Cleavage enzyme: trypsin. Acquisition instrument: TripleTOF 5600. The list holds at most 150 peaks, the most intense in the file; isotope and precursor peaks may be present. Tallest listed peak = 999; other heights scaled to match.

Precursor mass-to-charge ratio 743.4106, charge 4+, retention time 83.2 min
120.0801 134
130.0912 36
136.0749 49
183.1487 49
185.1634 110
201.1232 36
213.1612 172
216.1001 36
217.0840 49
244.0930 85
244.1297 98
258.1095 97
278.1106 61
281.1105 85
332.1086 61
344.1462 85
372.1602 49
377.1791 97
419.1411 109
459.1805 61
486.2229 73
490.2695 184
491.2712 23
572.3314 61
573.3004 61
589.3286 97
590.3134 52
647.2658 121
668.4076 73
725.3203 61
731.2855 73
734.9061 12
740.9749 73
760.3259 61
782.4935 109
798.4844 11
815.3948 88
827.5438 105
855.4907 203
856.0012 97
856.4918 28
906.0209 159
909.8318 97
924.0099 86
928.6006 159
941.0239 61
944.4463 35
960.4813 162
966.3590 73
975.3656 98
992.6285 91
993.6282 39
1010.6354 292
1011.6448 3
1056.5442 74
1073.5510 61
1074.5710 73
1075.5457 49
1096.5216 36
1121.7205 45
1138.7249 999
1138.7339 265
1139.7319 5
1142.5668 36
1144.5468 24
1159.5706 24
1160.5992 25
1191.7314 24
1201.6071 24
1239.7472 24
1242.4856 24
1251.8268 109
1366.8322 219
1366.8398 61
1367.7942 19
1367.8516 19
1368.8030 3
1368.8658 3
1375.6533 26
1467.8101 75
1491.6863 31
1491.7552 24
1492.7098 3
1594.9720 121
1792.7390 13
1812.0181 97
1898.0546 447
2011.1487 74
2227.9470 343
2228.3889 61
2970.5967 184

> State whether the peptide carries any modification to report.
No reportable modification.

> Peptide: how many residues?
Residue count: 26.

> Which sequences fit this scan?
VLYNVNEQISTDDIDIPLTTVRPVKK (confidence 99%)

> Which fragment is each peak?
| m/z | ion |
|---|---|
| 827.5438 | y7 |
| 928.6006 | y8 |
| 1138.7339 | y10 |
| 1251.8268 | y11 |
| 1366.8398 | y12 |
| 1594.9720 | y14 |
| 855.4907 | y15²⁺ |
| 906.0209 | y16²⁺ |
| 1898.0546 | y17 |
| 2011.1487 | y18 |
| 213.1612 | b2 |
| 490.2695 | b4 |
| 589.3286 | b5 |
| 960.4813 | b8 |
| 1073.5510 | b9 |
| 1160.5992 | b10 |
| 1491.6863 | b13 |
| 1121.7205 | y10-NH3 |
| 941.0239 | y17-NH3²⁺ |
| 815.3948 | b7-NH3 |
| 1056.5442 | b9-NH3 |
| 1142.5668 | b10-H2O |
| 185.1634 | a2 |
| 332.1086 | int(TDD) |
| 344.1462 | int(DDI) |
| 419.1411 | int(STDD) |
| 668.4076 | int(PLTTVR) |
| 136.0749 | immonium Y |
| 491.2712 | b4 isotope |
| 1139.7319 | y10 isotope |
| 1367.8516 | y12 isotope |
| 1368.8658 | y12 2nd isotope |

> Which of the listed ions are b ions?
b2, b4, b5, b8, b9, b10 and b13.

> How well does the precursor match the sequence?
Error in ppm: +2.0 (calculated m/z 743.4091).